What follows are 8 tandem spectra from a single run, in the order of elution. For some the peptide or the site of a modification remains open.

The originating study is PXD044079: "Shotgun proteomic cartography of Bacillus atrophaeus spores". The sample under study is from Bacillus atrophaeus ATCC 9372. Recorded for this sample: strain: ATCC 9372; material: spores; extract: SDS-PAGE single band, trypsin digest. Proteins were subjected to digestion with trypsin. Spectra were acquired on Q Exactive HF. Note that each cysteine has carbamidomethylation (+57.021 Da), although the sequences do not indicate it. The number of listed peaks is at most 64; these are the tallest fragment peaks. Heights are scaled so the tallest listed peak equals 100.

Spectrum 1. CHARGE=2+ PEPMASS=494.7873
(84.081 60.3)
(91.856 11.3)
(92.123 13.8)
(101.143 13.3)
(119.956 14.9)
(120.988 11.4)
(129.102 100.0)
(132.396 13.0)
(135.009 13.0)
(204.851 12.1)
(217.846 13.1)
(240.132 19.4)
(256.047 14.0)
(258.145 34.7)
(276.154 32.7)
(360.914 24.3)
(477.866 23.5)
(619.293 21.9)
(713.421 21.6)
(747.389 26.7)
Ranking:
#1 KIKDIDEK - 90%
Mods: none | Formula: C43H77N11O15 | Precursor error: -0.0 ppm | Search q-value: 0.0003 | Measured neutral mass: 987.560 Da
Explained peaks:
| m/z | ion |
|---|---|
| 84.08 | immonium K-NH3 |
| 129.10 | y1-H2O+ |
| 258.15 | y2-H2O+ |
| 276.15 | y2+ |
| 619.29 | y5+ |
| 713.42 | b6+ |
| 747.39 | y6+ |

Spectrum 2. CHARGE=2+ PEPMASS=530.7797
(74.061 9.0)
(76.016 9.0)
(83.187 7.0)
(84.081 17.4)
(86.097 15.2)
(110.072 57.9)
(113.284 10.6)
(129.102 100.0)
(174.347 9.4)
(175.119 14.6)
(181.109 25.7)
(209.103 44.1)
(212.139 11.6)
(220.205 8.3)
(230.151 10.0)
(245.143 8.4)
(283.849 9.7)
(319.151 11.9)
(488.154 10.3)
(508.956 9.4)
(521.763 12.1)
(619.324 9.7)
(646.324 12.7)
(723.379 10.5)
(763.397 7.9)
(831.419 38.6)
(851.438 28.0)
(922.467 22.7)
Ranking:
#1 TKPDLTEEK - 90%
Mods: none | Formula: C45H77N11O18 | Precursor error: +0.0 ppm | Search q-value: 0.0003 | Measured neutral mass: 1059.545 Da
Explained peaks:
| m/z | ion |
|---|---|
| 74.06 | a1+ |
| 84.08 | immonium K-NH3 |
| 86.10 | immonium L/I |
| 129.10 | y1-H2O+ |
| 212.14 | b2-H2O+ |
| 230.15 | b2+ |
| 619.32 | y5+ |
| 831.42 | y7+ |

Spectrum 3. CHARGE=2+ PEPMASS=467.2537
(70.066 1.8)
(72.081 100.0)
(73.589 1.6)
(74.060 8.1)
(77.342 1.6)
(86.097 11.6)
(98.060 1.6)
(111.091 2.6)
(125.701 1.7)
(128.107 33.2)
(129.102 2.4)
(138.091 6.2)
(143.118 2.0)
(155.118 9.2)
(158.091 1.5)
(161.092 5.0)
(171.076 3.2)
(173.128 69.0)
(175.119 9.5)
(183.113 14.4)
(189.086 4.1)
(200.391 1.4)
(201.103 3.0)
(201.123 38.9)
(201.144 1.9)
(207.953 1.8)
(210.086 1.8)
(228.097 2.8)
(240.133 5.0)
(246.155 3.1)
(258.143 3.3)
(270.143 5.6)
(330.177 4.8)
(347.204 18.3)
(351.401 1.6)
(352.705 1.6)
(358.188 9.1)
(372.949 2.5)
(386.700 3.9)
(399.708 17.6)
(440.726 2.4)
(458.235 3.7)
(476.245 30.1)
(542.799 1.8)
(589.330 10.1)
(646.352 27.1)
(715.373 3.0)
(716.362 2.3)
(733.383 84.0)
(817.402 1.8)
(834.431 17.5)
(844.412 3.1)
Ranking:
#1 VTSGLETAR - 99%
Mods: none | Formula: C38H68N12O15 | Precursor error: +0.1 ppm | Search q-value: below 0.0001 | Measured neutral mass: 932.493 Da
Explained peaks:
| m/z | ion |
|---|---|
| 72.08 | immonium V |
| 74.06 | immonium T |
| 86.10 | immonium L/I |
| 158.09 | y1-NH3+ |
| 161.09 | internal TS-CO |
| 171.08 | internal TS-H2O |
| 173.13 | a2+ |
| 175.12 | y1+ |
| 183.11 | b2-H2O+ |
| 189.09 | internal TS |
| 201.12 | b2+ |
| 240.13 | internal SGL-H2O |
| 246.16 | y2+ |
| 258.14 | internal SGL |
| 270.14 | b3-H2O+ |
| 330.18 | y3-NH3+ |
| 347.20 | y3+ |
| 358.19 | y7-H2O++ |
| 458.24 | y4-H2O+ |
| 476.25 | y4+ |
| 589.33 | y5+ |
| 646.35 | y6+ |
| 715.37 | y7-H2O+ |
| 716.36 | y7-NH3+ |
| 733.38 | y7+ |
| 817.40 | y8-NH3+ |
| 834.43 | y8+ |

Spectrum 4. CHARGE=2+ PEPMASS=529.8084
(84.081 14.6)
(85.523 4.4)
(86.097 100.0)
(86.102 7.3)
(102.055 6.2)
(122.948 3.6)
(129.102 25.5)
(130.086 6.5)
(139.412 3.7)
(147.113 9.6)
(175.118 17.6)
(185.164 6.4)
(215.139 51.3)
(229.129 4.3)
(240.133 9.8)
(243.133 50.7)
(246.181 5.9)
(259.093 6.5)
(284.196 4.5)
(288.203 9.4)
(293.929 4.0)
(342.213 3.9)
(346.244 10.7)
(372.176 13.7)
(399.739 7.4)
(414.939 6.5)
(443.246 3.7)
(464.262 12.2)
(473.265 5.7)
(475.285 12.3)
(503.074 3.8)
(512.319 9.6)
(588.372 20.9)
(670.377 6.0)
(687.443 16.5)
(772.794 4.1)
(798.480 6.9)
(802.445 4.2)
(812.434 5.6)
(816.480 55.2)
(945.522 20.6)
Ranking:
#1 IEEVIEKAK - 99%
Mods: none | Formula: C47H83N11O16 | Precursor error: +0.3 ppm | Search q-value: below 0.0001 | Measured neutral mass: 1057.602 Da
Explained peaks:
| m/z | ion |
|---|---|
| 84.08 | immonium K-NH3 |
| 86.10 | immonium L/I |
| 102.06 | immonium E |
| 129.10 | y1-H2O+ |
| 130.09 | y1-NH3+ |
| 147.11 | y1+ |
| 215.14 | a2+ |
| 243.13 | b2+ |
| 259.09 | internal EE |
| 346.24 | y3+ |
| 372.18 | b3+ |
| 399.74 | y7-H2O++ |
| 464.26 | y8-H2O++ |
| 473.27 | y8++ |
| 475.29 | y4+ |
| 588.37 | y5+ |
| 687.44 | y6+ |
| 816.48 | y7+ |
| 945.52 | y8+ |

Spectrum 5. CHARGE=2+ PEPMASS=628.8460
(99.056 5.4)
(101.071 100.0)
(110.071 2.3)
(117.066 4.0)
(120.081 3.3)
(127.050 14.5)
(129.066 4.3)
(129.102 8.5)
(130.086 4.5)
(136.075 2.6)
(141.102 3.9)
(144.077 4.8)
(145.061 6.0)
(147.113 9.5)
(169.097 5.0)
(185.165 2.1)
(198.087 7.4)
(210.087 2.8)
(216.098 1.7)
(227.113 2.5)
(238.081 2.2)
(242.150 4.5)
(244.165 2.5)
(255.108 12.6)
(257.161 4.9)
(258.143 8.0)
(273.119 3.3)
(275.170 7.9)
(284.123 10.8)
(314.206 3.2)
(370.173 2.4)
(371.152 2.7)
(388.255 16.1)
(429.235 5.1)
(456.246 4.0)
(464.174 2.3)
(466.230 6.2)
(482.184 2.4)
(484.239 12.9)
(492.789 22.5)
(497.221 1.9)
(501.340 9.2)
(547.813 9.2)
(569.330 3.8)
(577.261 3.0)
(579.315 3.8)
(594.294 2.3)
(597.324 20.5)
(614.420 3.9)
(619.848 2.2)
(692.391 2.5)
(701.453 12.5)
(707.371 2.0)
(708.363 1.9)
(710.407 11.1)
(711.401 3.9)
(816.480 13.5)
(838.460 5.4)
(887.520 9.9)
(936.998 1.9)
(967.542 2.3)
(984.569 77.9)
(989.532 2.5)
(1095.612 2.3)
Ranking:
#1 GSQPADSLIIQK - 99%
Mods: none | Formula: C54H93N15O19 | Precursor error: +0.2 ppm | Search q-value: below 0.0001 | Measured neutral mass: 1255.677 Da
Explained peaks:
| m/z | ion |
|---|---|
| 101.07 | immonium Q |
| 117.07 | a2+ |
| 127.05 | b2-H2O+ |
| 129.10 | y1-H2O+ |
| 130.09 | y1-NH3+ |
| 141.10 | internal PA-CO |
| 145.06 | b2+ |
| 147.11 | y1+ |
| 169.10 | internal PA |
| 198.09 | internal SQ-H2O |
| 216.10 | internal SQ |
| 242.15 | internal IQ |
| 255.11 | b3-H2O+ |
| 257.16 | y2-H2O+ |
| 258.14 | y2-NH3+ |
| 273.12 | b3+ |
| 275.17 | y2+ |
| 284.12 | internal PAD |
| 314.21 | internal SLI |
| 370.17 | b4+ |
| 388.26 | y3+ |
| 429.24 | internal DSLI |
| 484.24 | internal PADSL |
| 492.79 | y9++ |
| 501.34 | y4+ |
| 547.81 | y10-H2O++ |
| 597.32 | internal PADSLI |
| 614.42 | y5+ |
| 619.85 | precursor-H2O++ |
| 701.45 | y6+ |
| 816.48 | y7+ |
| 887.52 | y8+ |
| 967.54 | y9-NH3+ |
| 984.57 | y9+ |
| 1095.61 | y10-NH3+ |

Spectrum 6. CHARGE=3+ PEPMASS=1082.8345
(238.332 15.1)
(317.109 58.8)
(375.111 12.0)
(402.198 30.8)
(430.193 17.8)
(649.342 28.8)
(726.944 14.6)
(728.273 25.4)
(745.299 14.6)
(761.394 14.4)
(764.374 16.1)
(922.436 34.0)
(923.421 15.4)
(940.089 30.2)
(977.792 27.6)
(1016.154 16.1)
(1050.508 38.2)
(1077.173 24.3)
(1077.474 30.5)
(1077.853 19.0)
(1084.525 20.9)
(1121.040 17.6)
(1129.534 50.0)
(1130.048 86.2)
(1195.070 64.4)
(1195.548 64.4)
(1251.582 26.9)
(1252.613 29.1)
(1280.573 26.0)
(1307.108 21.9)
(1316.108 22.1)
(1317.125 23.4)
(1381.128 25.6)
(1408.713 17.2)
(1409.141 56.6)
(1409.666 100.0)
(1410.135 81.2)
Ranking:
#1 SDNIGEEIMGEQHDAVLKDDKASDVNNFR - 90%
Mods: none | Formula: C134H212N40O52S | Precursor error: -2.4 ppm | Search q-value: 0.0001 | Measured neutral mass: 3245.482 Da
Explained peaks:
| m/z | ion |
|---|---|
| 317.11 | b3+ |
| 402.20 | a4+ |
| 430.19 | b4+ |
| 649.34 | y5+ |
| 728.27 | b7-NH3+ |
| 745.30 | b7+ |
| 761.39 | y13++ |
| 764.37 | y6+ |
| 922.44 | y8+ |
| 1077.17 | precursor-NH3+++ |
| 1121.04 | y20-NH3++ |
| 1129.53 | y20++ |
| 1195.07 | y21++ |
| 1251.58 | y22++ |
| 1280.57 | y11+ |
| 1307.11 | y23-H2O++ |
| 1316.11 | y23++ |
| 1409.14 | y25++ |

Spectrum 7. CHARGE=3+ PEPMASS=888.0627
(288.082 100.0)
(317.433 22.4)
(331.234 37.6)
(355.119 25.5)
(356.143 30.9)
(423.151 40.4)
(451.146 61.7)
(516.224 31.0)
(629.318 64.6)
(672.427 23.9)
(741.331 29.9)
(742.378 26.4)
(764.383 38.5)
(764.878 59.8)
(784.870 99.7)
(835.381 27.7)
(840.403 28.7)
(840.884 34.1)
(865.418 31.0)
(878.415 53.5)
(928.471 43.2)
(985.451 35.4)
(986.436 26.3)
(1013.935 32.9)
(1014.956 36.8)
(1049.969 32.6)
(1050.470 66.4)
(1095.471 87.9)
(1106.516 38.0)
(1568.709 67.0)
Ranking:
#1 DGDYIESWQPHQMTEQQIEEAK - 60%
Measured neutral mass: 2661.166 Da
Explained peaks:
| m/z | ion |
|---|---|
| 288.08 | b3+ |
| 423.15 | a4+ |
| 451.15 | b4+ |
| 784.87 | y13++ |
| 985.45 | y16++ |
| 1049.97 | y17++ |
| 1050.47 | y17++ iso1 |
| 1106.52 | y18++ |
| 1568.71 | y13+ |

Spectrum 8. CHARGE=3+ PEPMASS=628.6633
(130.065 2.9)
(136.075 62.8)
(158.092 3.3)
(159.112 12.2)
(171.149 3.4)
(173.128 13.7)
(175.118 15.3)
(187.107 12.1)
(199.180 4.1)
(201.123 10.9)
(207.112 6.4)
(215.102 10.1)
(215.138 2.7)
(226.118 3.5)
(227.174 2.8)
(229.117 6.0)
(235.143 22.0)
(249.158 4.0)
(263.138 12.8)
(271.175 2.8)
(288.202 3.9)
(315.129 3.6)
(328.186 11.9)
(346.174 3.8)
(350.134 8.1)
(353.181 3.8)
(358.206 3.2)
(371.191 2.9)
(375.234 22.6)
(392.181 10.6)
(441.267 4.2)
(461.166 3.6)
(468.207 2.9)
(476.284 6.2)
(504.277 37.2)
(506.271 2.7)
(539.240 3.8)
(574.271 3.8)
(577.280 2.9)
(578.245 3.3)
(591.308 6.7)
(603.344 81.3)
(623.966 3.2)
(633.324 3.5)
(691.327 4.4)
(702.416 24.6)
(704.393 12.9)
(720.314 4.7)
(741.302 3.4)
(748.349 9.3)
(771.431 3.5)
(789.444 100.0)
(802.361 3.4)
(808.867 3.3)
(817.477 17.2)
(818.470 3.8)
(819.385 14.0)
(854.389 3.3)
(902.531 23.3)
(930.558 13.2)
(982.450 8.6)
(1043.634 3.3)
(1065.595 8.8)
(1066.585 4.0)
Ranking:
#1 YVELQDAYISVVESLR - 99%
Mods: none | Formula: C85H134N20O28 | Precursor error: +0.2 ppm | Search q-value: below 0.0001 | Measured neutral mass: 1882.968 Da
Explained peaks:
| m/z | ion |
|---|---|
| 136.08 | immonium Y |
| 158.09 | y1-NH3+ |
| 159.11 | internal SV-CO |
| 173.13 | internal IS-CO |
| 175.12 | y1+ |
| 187.11 | internal SV |
| 201.12 | internal IS |
| 229.12 | internal VE |
| 235.14 | a2+ |
| 263.14 | b2+ |
| 271.18 | y2-NH3+ |
| 288.20 | y2+ |
| 315.13 | internal QDA |
| 328.19 | internal VVE |
| 350.13 | internal DAY |
| 353.18 | internal ELQ-H2O |
| 358.21 | y3-NH3+ |
| 371.19 | internal ELQ |
| 375.23 | y3+ |
| 392.18 | b3+ |
| 504.28 | y4+ |
| 603.34 | y5+ |
| 633.32 | b5+ |
| 702.42 | y6+ |
| 748.35 | b6+ |
| 771.43 | y7-H2O+ |
| 789.44 | y7+ |
| 802.36 | b7-NH3+ |
| 819.39 | b7+ |
| 902.53 | y8+ |
| 982.45 | b8+ |
| 1065.60 | y9+ |